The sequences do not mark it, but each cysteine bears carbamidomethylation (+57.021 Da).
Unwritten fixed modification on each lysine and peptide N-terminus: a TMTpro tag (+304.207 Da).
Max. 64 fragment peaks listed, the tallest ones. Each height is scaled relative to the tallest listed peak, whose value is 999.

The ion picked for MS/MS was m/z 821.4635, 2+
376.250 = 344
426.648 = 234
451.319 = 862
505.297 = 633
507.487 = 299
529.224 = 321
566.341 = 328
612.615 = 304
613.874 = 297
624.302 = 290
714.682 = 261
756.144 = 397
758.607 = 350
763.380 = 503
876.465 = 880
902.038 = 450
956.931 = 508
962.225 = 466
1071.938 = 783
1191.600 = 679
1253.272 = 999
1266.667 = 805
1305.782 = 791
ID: AEEELSIDK
Conf.: 99%
Alternatives: nothing close
Modifications: only the fixed ones
Formula: C59[13C]14H122N12[15N]4O25
Theoretical neutral mass: 1640.9118 Da
Precursor mass error: +0.4 ppm
Matched intensity: 43%
Backbone bonds with an ion: 6 of 8
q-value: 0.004
From protein: Eukaryotic translation initiation factor 4 gamma 3 (EIF4G3, O43432)
Residues: 531-539
Taxon: Homo sapiens
Observed mass: 1640.912 Da
Stretches of unproven order: S6-I7
Fragment annotation:
376.250 = 344 (b1)
426.648 = 234 (?)
451.319 = 862 (y1)
505.297 = 633 (b2)
507.487 = 299 (?)
529.224 = 321 (?)
566.341 = 328 (y2)
612.615 = 304 (?)
613.874 = 297 (?)
624.302 = 290 (?)
714.682 = 261 (?)
756.144 = 397 (?)
758.607 = 350 (?)
763.380 = 503 (b4)
876.465 = 880 (b5)
902.038 = 450 (?)
956.931 = 508 (?)
962.225 = 466 (?)
1071.938 = 783 (?)
1191.600 = 679 (b8)
1253.272 = 999 (?)
1266.667 = 805 (y8)
1305.782 = 791 (?)

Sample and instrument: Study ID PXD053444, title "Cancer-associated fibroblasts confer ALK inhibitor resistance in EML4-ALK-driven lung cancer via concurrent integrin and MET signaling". The biological material was derived from Homo sapiens. Recorded for this sample: run type: fraction series; extract: whole proteome (no phospho-enrichment); tmt channels: vehicle (DMSO) or ALK inhibitor (AL1), monoculture or coculture with fibroblasts, 4 replicates each; fraction: 06. The proteins had been digested by trypsin. The mass spectrometer was Q Exactive.